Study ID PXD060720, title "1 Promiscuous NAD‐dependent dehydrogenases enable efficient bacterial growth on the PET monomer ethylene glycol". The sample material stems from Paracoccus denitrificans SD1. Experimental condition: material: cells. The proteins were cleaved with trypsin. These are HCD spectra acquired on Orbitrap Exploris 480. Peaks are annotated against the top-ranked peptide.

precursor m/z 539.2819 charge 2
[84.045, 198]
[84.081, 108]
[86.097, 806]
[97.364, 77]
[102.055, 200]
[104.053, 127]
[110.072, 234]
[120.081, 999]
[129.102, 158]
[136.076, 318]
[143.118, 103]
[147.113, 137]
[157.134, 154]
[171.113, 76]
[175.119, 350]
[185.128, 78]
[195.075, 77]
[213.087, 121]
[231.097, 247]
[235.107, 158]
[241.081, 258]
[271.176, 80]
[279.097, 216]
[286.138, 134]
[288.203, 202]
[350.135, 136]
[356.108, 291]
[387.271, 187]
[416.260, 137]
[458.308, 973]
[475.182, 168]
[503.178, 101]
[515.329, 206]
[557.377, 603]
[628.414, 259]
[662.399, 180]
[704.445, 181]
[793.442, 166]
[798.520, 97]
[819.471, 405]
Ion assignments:
ion	m/z
y1	175.12
y2	288.20
y3	387.27
y4	458.31
y5	557.38
y6	704.45
y7	819.47
y2-NH3	271.18
b2-H2O	241.08
b3-H2O	356.11
b4-H2O	503.18
a1	102.06
a2	231.10
int VA-CO	143.12
int VA	171.11
Imm-E-H2O	84.05
Imm-L/I	86.10
Imm-F	120.08
Ranked matches:
  EEDFVAVLR (prob. 99%)
Calculated monoisotopic mass: 1076.5502 Da; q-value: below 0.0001; Measured neutral mass: 1076.549 Da; Order not shown by the fragments: none
Further peaks fit a co-eluting peptide: ADVMFVIQR, 2+, precursor 539.79. Ions: b3 286.14, y3 416.26, y4 515.33, y5 662.40, y6 793.44